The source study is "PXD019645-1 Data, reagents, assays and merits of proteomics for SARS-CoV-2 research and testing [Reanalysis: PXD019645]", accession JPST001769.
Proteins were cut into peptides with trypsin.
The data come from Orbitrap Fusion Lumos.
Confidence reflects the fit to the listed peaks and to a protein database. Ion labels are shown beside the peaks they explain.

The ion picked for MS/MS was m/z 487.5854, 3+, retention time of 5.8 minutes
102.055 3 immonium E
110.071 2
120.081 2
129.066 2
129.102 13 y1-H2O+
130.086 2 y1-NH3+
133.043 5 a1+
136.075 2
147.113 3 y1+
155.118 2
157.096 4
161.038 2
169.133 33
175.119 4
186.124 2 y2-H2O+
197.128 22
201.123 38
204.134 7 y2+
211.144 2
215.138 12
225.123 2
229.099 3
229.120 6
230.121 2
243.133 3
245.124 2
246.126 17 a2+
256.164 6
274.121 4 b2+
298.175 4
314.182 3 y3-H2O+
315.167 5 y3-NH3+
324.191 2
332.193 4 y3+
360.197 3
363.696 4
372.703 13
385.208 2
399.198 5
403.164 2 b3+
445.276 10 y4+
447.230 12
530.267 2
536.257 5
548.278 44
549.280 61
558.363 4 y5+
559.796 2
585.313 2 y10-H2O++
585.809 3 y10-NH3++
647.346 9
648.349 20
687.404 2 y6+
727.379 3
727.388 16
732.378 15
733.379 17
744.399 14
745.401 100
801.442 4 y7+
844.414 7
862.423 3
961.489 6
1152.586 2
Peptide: C[Carbamidomethyl]LEEKNEILQGK [90%]
Molecular formula: C61H105N17O22S | Monoisotopic mass: 1459.7341 Da | Explained intensity: 15% | Cleavages seen: 9 of 11